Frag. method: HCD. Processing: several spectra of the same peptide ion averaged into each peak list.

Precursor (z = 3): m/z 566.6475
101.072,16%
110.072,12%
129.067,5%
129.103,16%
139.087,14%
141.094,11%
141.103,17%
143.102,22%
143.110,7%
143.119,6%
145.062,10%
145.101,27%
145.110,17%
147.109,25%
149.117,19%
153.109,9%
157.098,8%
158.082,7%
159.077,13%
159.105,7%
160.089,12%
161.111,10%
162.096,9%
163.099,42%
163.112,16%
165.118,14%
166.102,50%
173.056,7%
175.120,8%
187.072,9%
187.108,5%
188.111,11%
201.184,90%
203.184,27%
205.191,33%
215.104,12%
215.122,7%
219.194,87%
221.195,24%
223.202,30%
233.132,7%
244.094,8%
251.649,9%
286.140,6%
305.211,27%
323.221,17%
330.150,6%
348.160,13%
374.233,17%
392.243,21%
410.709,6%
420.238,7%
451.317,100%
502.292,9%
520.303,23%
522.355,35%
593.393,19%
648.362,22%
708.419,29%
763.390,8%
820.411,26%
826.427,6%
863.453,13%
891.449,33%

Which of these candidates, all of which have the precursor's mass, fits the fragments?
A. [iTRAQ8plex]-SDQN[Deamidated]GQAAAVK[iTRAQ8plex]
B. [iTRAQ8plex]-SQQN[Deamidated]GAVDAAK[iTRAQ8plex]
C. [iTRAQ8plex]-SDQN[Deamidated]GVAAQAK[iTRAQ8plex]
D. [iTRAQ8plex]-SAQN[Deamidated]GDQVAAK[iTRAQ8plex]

B, that is, [iTRAQ8plex]-SQQN[Deamidated]GAVDAAK[iTRAQ8plex].

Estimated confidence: confident
Annotation:
101.07: Imm-Q
244.09: internal N[Deamidated]GA
286.14: internal AVD
305.21: intact tag
392.24: b1
451.32: y1
502.29: b2-H2O
520.30: b2
522.36: y2
593.39: y3
648.36: b3
708.42: y4
763.39: b4
820.41: b5
863.45: a6
891.45: b6